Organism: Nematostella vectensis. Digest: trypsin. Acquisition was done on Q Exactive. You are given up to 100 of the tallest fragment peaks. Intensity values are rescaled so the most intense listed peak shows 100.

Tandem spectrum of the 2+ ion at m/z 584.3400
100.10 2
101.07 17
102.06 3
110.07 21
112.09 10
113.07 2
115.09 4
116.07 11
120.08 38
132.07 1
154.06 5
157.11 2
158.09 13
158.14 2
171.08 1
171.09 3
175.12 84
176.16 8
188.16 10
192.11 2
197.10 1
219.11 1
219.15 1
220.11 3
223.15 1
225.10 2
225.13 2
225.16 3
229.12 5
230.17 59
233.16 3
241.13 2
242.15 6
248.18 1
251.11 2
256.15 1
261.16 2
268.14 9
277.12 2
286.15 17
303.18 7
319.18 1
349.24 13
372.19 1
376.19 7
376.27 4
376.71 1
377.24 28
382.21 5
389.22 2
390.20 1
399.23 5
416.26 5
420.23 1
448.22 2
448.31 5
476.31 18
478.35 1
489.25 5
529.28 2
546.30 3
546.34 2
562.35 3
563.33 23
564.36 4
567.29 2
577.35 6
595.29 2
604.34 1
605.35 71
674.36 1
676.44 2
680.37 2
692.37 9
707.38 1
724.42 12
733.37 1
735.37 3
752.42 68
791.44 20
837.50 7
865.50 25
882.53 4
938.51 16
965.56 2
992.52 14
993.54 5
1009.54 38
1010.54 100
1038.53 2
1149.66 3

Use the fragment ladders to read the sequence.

A precursor at m/z 584.3400 with charge 2+ means a neutral mass of 1166.665 Da.

The y series is read from the C-terminus and starts from water plus a proton (19.018):
y1 175.12: +156.10 = R
y2 303.18: +128.06 = Q
y3 416.26: +113.08 = L/I
y4 563.33: +147.07 = F
y5 692.37: +129.04 = E
y6 791.44: +99.07 = V
MH+ exceeds the last y ion by 376.23, corresponding to F with the terminal +229.16

b series (read from the N-terminus; start 1.007, a proton):
b1 377.24: +376.23 = F with the terminal +229.16
b2 476.31: +99.07 = V
b3 605.35: +129.04 = E
b4 752.42: +147.07 = F
b5 865.50: +113.08 = L/I
Final b -> MH+ less water: 284.16 = maybe Q + R; order not shown

Answer: the peptide is (tmt)-FVEFLQR, with calculated mass 1166.665 Da. Caveat: nothing in these steps tells L from I.

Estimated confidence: 0.99
What each peak is:
175.12: y1
303.18: y2
416.26: y3
563.33: y4
692.37: y5
791.44: y6
377.24: b1
476.31: b2
605.35: b3
752.42: b4
865.50: b5
157.11: y1-H2O
158.09: y1-NH3
286.15: y2-NH3
399.23: y3-NH3
546.30: y4-NH3
674.36: y5-H2O
349.24: a1
448.31: a2
577.35: a3
724.42: a4
837.50: a5
229.12: internal VE
233.16: internal FL-CO
242.15: internal LQ
261.16: internal FL
277.12: internal EF
372.19: internal EFL-H2O
376.19: internal VEF
389.22: internal FLQ
390.20: internal EFL
101.07: imm Q
102.06: imm E
112.09: imm R-NH3
120.08: imm F
230.17: whole tag